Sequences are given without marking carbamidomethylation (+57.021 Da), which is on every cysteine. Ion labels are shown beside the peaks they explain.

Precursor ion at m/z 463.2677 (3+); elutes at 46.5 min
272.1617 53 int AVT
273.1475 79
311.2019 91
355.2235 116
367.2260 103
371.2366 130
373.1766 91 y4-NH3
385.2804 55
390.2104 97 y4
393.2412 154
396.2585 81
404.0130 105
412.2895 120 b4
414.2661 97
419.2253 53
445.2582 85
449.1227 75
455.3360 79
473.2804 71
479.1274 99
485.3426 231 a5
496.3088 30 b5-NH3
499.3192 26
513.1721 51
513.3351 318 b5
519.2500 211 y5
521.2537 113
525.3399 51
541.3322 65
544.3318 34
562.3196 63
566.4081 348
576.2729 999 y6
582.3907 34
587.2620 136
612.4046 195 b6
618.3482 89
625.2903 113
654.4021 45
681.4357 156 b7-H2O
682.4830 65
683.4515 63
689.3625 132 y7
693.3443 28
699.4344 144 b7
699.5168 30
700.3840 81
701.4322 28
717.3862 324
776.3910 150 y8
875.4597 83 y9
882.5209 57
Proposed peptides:
#1 KLAVTVSLGESGAR, probability 0.99
Mods: none | Formula: C59H106N18O20 | Calculated mass: 1386.7831 Da | Source protein: Imidazolonepropionase related amidohydrolase (CCNA_02051, A0A0H3C8U8) | Organism: Caulobacter vibrioides | Neutral mass: 1386.781 Da

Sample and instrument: The sample was sourced from Caulobacter vibrioides NA1000. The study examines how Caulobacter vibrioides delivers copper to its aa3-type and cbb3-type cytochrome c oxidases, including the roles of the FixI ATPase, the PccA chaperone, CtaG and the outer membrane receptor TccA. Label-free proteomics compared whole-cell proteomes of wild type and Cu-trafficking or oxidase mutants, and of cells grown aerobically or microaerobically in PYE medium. The proteins were cleaved with trypsin. Data were collected on timsTOF Pro.